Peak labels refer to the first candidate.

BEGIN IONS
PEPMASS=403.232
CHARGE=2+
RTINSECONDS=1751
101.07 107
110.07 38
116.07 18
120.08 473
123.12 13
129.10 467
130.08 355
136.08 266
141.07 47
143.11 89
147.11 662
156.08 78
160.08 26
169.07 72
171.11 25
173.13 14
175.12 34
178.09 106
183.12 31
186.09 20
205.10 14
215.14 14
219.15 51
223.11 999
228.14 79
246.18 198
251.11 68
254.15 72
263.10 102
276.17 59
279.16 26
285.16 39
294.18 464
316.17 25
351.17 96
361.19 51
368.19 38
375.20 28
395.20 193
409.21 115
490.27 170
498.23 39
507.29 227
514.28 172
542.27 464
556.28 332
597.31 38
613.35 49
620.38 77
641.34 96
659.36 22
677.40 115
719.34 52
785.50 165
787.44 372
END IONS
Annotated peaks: 147.11: y1 | 246.18: y2 | 507.29: y4 | 254.15: y4++ | 620.38: y5 | 677.40: y6 | 186.09: b2 | 130.08: y1-NH3 | 490.27: y4-NH3 | 542.27: b5-H2O | 641.34: b6-H2O | 285.16: GLN internal | 361.19: NFV internal | 375.20: LNF internal | 120.08: Imm-F
Peptide: QGLNFVK
ID confidence: 0.98
Theoretical neutral mass: 804.4494 Da
Explained intensity: 38%
Backbone bonds with an ion: 5 of 6
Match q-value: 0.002
Termini: one end was not made by the enzyme
Residues whose order the peaks leave open: N4-F5

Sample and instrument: The protease here was trypsin.